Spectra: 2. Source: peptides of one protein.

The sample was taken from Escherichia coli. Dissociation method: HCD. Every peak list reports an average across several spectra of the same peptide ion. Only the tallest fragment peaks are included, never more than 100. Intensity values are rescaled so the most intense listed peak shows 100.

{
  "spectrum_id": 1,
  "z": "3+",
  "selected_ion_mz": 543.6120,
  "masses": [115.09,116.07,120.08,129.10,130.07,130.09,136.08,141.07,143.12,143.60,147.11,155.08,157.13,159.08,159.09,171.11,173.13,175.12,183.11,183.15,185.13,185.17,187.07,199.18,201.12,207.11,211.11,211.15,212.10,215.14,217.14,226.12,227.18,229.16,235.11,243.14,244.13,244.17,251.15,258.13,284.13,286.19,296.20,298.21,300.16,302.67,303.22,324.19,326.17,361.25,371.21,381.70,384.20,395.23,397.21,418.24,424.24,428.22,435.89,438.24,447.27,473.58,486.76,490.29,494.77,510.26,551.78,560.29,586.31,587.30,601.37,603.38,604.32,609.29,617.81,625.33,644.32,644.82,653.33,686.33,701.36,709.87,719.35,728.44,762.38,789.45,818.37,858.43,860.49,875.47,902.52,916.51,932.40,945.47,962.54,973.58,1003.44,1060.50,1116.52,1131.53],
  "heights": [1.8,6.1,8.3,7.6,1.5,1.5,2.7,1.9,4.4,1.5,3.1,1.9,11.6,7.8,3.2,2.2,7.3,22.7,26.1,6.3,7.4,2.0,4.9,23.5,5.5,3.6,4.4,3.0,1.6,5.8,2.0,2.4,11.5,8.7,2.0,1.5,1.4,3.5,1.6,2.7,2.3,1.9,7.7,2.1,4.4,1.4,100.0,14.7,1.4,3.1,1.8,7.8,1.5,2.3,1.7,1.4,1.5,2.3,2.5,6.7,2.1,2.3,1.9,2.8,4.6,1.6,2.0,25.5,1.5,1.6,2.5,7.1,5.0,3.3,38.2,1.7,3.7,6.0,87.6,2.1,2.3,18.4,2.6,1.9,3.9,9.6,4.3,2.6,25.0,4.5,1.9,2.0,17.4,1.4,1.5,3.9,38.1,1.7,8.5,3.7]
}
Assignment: Q[Gln->pyro-Glu]VIADMLRDWDKR, probability 0.99
Peak assignments: 303.22 [y2]; 653.33 [y10^2]; 617.81 [y9^2]; 183.11 [a2]; 560.29 [y8^2]; 175.12 [y1]; 709.87 [y11^2]; 324.19 [b3]; 157.13 [internal-IA-28]; 159.08 [internal-AD-28]; 296.20 [a3]; 185.13 [internal-IA]; 438.24 [y6^2]; 644.82 [y10-17^2]; 187.07 [internal-AD]; 494.77 [y7^2]; 211.11 [b2]; 300.16 [internal-IAD]; 644.32 [y10-18^2]; 609.29 [y9-17^2]; 159.09 [immonium W]; 719.35 [y5]; 858.43 [y6-17]; 435.89 [y10^3]; 395.23 [b4]; 473.58 [y11^3]; 551.78 [y8-17^2]; 286.19 [y2-17]; 510.26 [b5]; 587.30 [y4-17]; 143.60 [y2-17^2]; 586.31 [y4-18]; 244.13 [internal-DK]; 302.67 [y4^2]; 418.24 [y3]

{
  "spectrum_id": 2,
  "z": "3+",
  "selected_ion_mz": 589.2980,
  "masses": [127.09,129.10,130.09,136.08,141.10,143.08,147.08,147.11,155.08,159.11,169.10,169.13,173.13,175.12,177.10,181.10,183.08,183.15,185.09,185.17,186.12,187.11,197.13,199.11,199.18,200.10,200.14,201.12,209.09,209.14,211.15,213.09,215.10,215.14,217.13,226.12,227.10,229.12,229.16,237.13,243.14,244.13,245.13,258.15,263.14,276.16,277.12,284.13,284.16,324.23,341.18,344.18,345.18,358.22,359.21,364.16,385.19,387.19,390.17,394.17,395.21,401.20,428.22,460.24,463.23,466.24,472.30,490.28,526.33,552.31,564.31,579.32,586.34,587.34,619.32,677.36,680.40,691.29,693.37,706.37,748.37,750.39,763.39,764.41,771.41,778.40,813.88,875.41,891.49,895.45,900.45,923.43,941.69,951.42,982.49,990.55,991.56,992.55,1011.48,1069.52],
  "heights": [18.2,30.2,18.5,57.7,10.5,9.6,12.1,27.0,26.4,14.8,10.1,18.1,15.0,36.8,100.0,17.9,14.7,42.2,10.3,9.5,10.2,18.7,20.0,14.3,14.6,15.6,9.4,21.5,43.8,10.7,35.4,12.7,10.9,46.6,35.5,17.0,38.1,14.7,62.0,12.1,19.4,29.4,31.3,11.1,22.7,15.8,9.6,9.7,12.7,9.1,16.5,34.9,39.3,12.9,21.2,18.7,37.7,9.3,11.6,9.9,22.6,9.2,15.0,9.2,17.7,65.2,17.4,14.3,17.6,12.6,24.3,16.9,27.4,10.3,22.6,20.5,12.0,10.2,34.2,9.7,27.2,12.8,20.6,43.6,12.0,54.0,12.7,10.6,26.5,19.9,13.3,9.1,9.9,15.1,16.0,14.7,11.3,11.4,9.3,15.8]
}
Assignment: Q[Gln->pyro-Glu]PGFPEHVLPEYLEK, probability 0.99
Peak assignments: 136.08 [immonium Y]; 778.40 [y6]; 209.09 [b2]; 129.10 [y1-18]; 147.11 [y1]; 891.49 [y7]; 564.31 [y9^2]; 677.36 [y11^2]; 130.09 [y1-17]; 181.10 [a2]; 341.18 [y5^2]; 990.55 [y8]; 552.31 [y4]; 991.56 [y8 13C]; 258.15 [y2-18]; 875.41 [b8]

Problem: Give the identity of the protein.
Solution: tRNA-cytidine(32) 2-sulfurtransferase (ttcA, P76055).

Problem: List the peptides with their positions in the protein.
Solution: QPGFPEHVLPEYLEK (81-95), QVIADMLRDWDKR (222-234).

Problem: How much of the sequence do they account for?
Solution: 28 of 311 residues; coverage 9%.